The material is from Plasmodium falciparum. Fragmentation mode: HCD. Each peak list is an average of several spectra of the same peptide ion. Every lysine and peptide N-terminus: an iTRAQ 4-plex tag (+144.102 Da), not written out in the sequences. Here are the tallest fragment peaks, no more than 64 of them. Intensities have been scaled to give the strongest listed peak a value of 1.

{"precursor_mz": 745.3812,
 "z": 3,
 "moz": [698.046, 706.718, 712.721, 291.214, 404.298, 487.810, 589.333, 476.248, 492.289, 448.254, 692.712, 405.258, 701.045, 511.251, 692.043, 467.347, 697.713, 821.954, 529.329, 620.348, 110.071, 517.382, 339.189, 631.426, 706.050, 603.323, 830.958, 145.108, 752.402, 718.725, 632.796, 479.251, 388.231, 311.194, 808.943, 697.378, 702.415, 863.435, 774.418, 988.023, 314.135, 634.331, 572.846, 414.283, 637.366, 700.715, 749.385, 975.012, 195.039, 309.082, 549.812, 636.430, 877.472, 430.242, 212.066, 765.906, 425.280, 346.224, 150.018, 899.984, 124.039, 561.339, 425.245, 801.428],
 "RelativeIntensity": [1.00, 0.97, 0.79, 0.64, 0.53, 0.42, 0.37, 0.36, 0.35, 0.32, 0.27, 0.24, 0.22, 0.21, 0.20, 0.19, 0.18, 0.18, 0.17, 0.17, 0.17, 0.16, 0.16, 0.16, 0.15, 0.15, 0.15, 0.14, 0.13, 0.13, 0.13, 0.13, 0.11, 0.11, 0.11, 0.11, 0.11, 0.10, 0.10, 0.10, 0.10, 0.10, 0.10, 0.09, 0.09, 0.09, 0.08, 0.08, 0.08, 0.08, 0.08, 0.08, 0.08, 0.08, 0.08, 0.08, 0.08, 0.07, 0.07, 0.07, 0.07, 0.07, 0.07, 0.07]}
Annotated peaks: 291.214 y1 +K, 405.258 y2 +N, 492.289 y3 +S, 620.348 y4 +Q, 749.385 y5 +E, 863.435 y6 +N, 339.189 b2 +GH, 476.248 b3 +H, 589.333 b4 +I, 702.415 b5 +I, 487.810 b6^2 +K, 388.231 y2-NH3, 603.323 y4-NH3, 774.418 y11-H3PO4^2, 830.958 y12-H3PO4^2, 529.329 b7-H3PO4^2, 572.846 b8-H3PO4^2, 637.366 b9-H3PO4^2, 311.194 a2, 448.254 a3, 561.339 a4, 712.721 prec-H3PO4^3, 636.430 internal HIIK, 110.071 Imm-H, 145.108 intact tag
Candidate: GHHIIKT(+79.97)SENEQSNK [favoured] or GHHIIKTS(+79.97)ENEQSNK [outside chance]
Positional isomers that this scan does not fully resolve.